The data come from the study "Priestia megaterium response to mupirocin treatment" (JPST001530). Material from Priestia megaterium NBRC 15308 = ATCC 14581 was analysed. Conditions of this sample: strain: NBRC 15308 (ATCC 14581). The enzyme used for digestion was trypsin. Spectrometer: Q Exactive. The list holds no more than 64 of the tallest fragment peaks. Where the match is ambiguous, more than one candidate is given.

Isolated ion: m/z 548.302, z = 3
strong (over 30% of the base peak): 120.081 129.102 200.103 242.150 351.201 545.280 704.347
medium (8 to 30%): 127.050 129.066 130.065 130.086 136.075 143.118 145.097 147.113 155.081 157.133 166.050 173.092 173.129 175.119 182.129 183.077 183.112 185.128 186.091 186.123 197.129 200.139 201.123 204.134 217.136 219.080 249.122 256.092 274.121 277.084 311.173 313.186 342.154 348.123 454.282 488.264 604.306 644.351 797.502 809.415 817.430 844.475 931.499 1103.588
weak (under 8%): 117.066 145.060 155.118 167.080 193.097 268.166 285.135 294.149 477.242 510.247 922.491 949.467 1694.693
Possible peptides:
#1 GALAQVTASSLVGHFGK - 0.99
Modifications: none
Intensity explained: 42%
Organism: Priestia megaterium
Order not fixed by the main ion series: G1-A2, Q5-V6, T7-A8, S10-L11
Annotated peaks:
- 120.081: imm(F)
- 129.066: b2+
- 129.102: y1-H2O+
- 130.086: y1-NH3+
- 147.113: y1+
- 186.123: y2-H2O+
- 204.134: y2+
- 242.150: b3+
- 313.186: b4+
- 342.154: GHF internal
- 351.201: y3+
- 488.264: y4+
- 545.280: y5+
- 644.351: y6+
- 844.475: y8+
- 931.499: y9+
- 1103.588: y11+